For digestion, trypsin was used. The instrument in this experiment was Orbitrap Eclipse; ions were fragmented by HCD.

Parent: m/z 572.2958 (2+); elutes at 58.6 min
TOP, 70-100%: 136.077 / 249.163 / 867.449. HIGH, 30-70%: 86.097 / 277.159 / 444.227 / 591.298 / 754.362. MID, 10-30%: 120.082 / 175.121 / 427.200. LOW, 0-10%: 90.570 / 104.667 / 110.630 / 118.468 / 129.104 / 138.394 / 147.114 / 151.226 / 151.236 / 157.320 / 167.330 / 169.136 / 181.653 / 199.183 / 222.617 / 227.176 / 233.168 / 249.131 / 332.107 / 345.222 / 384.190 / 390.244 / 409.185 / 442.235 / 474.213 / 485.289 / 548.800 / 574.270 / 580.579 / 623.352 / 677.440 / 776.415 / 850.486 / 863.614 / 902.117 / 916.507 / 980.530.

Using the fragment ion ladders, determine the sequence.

At charge 2+, a precursor m/z of 572.2958 gives a neutral mass of 1142.577 Da.

y ions in order from the C-terminus, measured from water plus a proton (19.018):
y1 175.121: +156.103 = R
y ion 444.227: +269.106 = a gap, not read here
y ion 591.298: +147.071 = F
y ion 754.362: +163.064 = Y
y ion 867.449: +113.087 = L/I
y ion 980.530: +113.081 = L/I
What is left from the last y ion to MH+: 163.05 = Y

From the N-terminus, the b series, with one proton (1.007) as its origin:
b2 277.159: +276.152 = a gap that fits L/I + Y (order open)
b3 390.244: +113.085 = L/I

These singly charged ions give only part of the sequence: YLLYF<gap 269.106>R. L is written for L/I.

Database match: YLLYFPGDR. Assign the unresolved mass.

The gap of 269.106 is PGD, calculated 269.101.
Whole peptide: calculated 1142.576 Da, measured 1142.577.

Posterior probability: 99%
Annotation: {"immonium L/I": 86.097, "immonium F": 120.082, "immonium Y": 136.077, "y1+": 175.121, "LL-CO internal": 199.183, "y4++": 222.617, "LL internal": 227.176, "a2+": 249.163, "b2+": 277.159, "b3+": 390.244, "y4-NH3+": 427.200, "y4+": 444.227, "y5-NH3+": 574.270, "y5+": 591.298, "y6+": 754.362, "y7+": 867.449, "y8+": 980.530}